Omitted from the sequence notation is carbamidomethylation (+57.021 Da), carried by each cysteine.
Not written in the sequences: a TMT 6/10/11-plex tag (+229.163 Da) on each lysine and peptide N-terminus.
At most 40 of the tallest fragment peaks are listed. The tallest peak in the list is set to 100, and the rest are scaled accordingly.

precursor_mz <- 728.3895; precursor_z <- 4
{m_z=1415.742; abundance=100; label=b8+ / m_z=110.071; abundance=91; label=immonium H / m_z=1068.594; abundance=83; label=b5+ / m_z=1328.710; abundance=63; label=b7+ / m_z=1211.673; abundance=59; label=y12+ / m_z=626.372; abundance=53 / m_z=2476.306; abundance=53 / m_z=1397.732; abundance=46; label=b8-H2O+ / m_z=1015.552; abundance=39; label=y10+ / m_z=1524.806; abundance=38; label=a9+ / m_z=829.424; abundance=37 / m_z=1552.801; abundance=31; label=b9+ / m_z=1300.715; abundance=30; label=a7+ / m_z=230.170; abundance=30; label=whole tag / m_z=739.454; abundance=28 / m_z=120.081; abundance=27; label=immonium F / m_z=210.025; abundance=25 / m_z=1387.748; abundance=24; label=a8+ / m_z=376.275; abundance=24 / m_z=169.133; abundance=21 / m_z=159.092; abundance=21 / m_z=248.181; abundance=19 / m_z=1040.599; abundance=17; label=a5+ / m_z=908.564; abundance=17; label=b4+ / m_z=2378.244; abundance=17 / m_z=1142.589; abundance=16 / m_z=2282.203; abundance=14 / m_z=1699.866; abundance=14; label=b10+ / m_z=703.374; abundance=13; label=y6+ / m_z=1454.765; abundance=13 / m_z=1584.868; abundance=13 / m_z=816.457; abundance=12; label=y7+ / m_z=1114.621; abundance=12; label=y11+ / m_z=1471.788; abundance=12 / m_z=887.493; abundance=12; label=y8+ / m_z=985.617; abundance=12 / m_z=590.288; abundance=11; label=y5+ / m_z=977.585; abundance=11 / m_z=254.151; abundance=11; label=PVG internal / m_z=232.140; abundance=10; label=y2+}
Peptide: KSAYCPYSHFPVGAALLTQEGR
Match confidence: 0.99
Could also be: -
Calculated mass: 2909.5264 Da | Bonds covered: 13 of 21 | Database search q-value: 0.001 | Taxon: Homo sapiens

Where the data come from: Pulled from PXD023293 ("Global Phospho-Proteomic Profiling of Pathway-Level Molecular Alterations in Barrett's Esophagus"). Material from Homo sapiens was analysed. The sample: material: esophageal biopsy; multiplexed: Barrett's esophagus, paired adjacent normal and non-Barrett's control biopsies. Protein cleavage by trypsin. Mass spectrometer used: Q Exactive HF-X. Fragment m/z values are singly charged equivalents where a charge could be assigned, and as recorded otherwise.